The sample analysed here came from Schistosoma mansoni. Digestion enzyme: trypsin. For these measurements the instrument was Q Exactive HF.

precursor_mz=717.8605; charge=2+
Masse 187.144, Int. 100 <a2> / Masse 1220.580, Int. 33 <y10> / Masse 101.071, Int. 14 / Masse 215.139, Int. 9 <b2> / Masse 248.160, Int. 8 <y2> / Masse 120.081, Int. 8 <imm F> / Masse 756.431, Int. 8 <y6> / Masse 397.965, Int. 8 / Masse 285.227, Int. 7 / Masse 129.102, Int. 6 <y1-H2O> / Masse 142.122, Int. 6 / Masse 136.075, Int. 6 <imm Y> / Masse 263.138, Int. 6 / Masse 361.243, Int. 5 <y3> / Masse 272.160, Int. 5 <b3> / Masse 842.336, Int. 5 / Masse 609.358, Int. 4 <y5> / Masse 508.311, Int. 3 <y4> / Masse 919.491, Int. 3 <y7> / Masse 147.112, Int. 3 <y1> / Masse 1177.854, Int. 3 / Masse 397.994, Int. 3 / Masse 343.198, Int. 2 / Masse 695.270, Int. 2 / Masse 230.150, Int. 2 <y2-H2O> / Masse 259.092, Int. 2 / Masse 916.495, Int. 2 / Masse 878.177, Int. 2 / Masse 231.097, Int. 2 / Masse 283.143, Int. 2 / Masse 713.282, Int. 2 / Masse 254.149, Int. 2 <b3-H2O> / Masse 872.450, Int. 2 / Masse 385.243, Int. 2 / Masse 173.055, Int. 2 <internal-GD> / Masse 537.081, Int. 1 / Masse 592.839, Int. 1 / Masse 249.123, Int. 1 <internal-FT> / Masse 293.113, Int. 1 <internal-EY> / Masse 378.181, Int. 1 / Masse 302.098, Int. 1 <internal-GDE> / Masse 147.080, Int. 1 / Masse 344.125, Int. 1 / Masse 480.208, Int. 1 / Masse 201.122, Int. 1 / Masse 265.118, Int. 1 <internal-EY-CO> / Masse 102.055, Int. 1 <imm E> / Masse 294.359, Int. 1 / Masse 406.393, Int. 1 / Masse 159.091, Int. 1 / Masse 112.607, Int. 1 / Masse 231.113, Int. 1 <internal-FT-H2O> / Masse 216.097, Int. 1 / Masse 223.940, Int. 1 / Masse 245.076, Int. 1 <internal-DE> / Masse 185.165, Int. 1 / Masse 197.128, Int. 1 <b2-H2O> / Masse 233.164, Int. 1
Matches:
  TIGDEYFTFITK [99%]
Chemical formula: C68H99N13O21 | Monoisotopic mass: 1433.7078 Da | Precursor mass error: -1.0 ppm | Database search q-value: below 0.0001 | Source protein: T-complex protein 1 subunit gamma (A0A3Q0KEY1)